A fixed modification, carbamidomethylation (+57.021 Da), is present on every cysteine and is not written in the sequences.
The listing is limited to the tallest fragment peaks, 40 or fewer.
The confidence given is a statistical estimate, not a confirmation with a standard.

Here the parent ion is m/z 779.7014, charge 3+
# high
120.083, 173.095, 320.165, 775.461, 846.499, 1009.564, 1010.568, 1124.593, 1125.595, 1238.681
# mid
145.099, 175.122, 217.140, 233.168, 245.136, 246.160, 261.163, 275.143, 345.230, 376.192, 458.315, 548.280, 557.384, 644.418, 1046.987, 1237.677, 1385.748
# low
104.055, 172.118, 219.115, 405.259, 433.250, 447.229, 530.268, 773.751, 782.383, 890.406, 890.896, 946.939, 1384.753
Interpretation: unknown

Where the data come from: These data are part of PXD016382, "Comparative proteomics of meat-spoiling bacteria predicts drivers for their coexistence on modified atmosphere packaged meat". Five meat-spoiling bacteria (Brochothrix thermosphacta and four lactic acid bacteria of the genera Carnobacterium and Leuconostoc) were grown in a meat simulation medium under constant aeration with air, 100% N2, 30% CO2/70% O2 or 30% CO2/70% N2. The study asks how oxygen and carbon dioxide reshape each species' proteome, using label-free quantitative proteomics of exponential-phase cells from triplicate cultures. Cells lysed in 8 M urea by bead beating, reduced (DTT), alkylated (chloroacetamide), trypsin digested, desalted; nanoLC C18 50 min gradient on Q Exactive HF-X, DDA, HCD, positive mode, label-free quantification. Digestion enzyme: trypsin. For these measurements the instrument was Q Exactive HF-X and fragmentation was done by HCD.